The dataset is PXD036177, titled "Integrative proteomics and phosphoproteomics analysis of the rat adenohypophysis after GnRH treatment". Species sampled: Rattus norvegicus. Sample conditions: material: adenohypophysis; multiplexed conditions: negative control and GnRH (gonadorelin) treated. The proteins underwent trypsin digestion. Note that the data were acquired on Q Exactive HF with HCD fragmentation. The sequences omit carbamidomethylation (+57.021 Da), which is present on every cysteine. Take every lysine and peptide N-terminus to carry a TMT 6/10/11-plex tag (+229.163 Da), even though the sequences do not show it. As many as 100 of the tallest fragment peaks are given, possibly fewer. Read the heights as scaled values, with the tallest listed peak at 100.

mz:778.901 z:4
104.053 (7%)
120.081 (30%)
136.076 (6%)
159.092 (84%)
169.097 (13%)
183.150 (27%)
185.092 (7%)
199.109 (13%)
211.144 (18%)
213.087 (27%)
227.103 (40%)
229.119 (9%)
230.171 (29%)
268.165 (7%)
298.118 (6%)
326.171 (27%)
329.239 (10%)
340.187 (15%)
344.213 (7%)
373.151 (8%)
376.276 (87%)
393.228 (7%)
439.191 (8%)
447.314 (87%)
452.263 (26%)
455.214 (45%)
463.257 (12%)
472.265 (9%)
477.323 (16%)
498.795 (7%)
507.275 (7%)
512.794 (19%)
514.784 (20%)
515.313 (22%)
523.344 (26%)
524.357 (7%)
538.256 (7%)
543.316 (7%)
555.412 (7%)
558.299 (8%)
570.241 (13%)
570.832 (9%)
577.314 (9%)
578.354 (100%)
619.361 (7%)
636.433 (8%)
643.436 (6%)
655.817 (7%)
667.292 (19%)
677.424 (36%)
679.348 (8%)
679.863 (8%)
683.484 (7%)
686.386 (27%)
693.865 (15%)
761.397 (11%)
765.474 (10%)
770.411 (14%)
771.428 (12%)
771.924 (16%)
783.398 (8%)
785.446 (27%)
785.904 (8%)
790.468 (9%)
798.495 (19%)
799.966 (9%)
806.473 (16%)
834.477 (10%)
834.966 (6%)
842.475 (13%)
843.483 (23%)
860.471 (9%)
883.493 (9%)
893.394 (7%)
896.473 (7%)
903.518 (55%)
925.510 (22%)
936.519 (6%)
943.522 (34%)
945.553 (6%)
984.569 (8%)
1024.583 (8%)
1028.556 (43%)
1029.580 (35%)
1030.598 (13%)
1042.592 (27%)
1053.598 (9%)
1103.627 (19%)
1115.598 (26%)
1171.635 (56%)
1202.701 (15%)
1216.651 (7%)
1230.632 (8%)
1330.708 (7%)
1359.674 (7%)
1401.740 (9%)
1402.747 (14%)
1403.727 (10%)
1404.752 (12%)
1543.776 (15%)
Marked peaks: 376.276 is y1, 447.314 is y2, 578.354 is y3, 677.424 is y4, 806.473 is y5, 903.518 is y6, 452.263 is y6²⁺, 1115.598 is y8, 558.299 is y8²⁺, 1230.632 is y9, 1359.674 is y10, 329.239 is b1, 515.313 is b2, 686.386 is b4, 785.446 is b5, 842.475 is b6, 943.522 is b7, 1042.592 is b8, 1171.635 is b9, 1543.776 is b12, 925.510 is b7-H2O, 1024.583 is b8-H2O, 183.150 is PI-CO internal, 185.092 is DP-CO internal, 199.109 is PE-CO internal, 211.144 is PI internal, 213.087 is DP internal, 227.103 is PE internal, 229.119 is VE internal, 326.171 is DPI internal, 340.187 is PIE internal, 373.151 is WAD internal, 455.214 is DPIE internal, 538.256 is PDPEV internal, 667.292 is PIEDPD internal, 104.053 is imm M, 159.092 is imm W, 230.171 is intact tag
Best match: VWGNVGTVEWADPIEDPDPEVMAK, 99%
Explained intensity: 61%
Backbone bonds with an ion: 18 of 23
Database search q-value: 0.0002